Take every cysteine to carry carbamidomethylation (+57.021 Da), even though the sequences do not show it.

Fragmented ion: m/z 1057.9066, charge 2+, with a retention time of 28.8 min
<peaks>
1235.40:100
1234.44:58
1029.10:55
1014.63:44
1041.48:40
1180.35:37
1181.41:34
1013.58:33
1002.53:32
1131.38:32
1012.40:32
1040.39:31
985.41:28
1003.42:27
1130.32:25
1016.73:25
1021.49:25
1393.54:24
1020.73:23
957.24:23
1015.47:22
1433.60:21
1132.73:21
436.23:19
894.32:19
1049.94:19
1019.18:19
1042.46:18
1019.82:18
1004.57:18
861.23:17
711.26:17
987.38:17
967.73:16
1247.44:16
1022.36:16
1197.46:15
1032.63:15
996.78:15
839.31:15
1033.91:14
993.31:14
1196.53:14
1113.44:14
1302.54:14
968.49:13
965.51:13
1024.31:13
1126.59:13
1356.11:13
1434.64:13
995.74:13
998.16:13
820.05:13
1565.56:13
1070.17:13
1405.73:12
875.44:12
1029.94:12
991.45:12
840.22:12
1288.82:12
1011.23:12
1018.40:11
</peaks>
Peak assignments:
436.23  y3 +CTR
711.26  y5 +CD
839.31  y6 +K
1002.53  y7 +Y
1130.32  y8 +Q
985.41  b9
1113.44  b10 +Q
Peptide call: GECMSTGFDQYKCDCTR
Certainty: fairly confident
Close rivals: -
Calculated mass: 2113.7962 Da
Share of listed intensity explained: 11%
Source protein: Prostaglandin G/H synthase 2 (Ptgs2, Q05769)
Species: Mus musculus

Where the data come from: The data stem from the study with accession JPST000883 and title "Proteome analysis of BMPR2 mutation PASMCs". This one is from Mus musculus. Sample details: material: pulmonary artery smooth muscle cells; genotype: BMPR2 mutant, PERK conditional knockout; treatment: hypoxia. Peptides were produced with trypsin as the protease. Data acquired on Orbitrap Fusion ETD. Fragment masses are of low resolution, good to about 0.5 m/z.